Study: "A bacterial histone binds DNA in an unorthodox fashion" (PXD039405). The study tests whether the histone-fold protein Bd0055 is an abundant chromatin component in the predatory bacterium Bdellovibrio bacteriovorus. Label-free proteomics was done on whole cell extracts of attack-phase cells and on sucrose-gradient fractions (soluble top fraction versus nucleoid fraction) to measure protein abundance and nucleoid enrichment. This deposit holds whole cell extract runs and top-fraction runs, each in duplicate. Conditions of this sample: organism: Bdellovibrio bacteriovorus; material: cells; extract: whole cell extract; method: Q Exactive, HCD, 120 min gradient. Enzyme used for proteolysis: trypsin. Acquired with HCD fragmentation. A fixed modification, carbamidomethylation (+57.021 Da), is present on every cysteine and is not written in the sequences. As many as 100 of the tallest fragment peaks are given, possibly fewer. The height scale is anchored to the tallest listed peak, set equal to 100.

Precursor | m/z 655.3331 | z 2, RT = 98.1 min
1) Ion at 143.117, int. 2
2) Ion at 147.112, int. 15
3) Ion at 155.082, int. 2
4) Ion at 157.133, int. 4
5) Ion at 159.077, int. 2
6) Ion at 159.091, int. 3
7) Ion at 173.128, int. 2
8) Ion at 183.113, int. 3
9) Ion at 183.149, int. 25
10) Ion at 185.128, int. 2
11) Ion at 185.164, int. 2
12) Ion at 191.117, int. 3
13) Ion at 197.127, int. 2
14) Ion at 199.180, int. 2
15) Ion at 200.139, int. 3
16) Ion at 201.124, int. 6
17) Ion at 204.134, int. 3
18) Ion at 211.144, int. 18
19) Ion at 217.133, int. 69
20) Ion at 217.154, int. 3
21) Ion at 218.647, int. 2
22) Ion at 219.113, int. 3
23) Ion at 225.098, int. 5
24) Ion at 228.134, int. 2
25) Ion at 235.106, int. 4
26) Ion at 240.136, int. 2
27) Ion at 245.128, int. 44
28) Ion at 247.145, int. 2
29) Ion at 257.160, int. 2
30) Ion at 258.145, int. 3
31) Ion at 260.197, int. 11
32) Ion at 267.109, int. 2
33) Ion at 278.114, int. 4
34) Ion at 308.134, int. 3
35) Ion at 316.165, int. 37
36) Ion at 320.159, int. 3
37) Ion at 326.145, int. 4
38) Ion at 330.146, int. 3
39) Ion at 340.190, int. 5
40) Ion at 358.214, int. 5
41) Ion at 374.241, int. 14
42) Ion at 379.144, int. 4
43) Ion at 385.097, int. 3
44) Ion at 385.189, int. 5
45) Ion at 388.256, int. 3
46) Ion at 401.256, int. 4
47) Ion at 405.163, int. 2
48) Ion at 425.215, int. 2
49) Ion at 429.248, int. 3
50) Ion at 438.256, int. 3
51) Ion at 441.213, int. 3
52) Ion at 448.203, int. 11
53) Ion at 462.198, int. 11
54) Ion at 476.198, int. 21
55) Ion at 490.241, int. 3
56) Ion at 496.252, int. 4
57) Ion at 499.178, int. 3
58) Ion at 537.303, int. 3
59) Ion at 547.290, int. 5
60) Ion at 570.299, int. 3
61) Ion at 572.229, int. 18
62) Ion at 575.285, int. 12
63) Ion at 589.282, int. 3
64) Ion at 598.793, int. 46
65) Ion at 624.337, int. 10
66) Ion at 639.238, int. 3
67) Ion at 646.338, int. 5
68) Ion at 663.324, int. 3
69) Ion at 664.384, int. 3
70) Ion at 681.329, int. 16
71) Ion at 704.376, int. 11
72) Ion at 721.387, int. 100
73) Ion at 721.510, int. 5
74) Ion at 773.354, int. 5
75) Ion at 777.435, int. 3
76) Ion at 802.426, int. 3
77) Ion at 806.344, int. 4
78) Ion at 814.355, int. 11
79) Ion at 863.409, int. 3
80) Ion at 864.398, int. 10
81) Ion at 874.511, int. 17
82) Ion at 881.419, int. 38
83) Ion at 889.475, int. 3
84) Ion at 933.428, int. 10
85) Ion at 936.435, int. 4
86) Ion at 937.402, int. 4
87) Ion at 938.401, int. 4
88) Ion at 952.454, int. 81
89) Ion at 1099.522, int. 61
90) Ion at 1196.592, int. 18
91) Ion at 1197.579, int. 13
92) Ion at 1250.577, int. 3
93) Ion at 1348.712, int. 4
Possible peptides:
1. IPFACPSYNLK	almost certain, 99%
Mods: only the fixed ones
Formula: C61H92N14O16S
Theoretical neutral mass: 1308.6536 Da
Precursor error: -1.5 ppm
Matched intensity: 73%
Bonds covered: 10 of 10
From protein: Alpha/beta hydrolase (AZI86_07590, A0A150WSZ5)
Protein positions: 179-189
Protein's organism: Bdellovibrio bacteriovorus
Residues the ladder does not order: none
Fragment ions: y6 (721.387); y8 (952.454); internal-PF-CO (217.133); y9 (1099.522); y10^2 (598.793); internal-PF (245.128); y7 (881.419); internal-PFA (316.165); a2 (183.149); internal-PFAC (476.198); y10 (1196.592); b2 (211.144); y1 (147.112); y3 (374.241); internal-PSYNL (575.285); y2 (260.197); internal-PSYN (462.198); y7-NH3 (864.398); y5 (624.337); b3 (358.214); b7 (773.354); p-H2O^2 (646.338); b8 (936.435); internal-YN (278.114); internal-FAC (379.144); a4 (401.256); b5 (589.282); y7-H2O (863.409); y4 (537.303); internal-NL-CO (200.139); internal-FA (219.113); b4 (429.248); internal-FA-CO (191.117); y7^2 (441.213); internal-NL (228.134)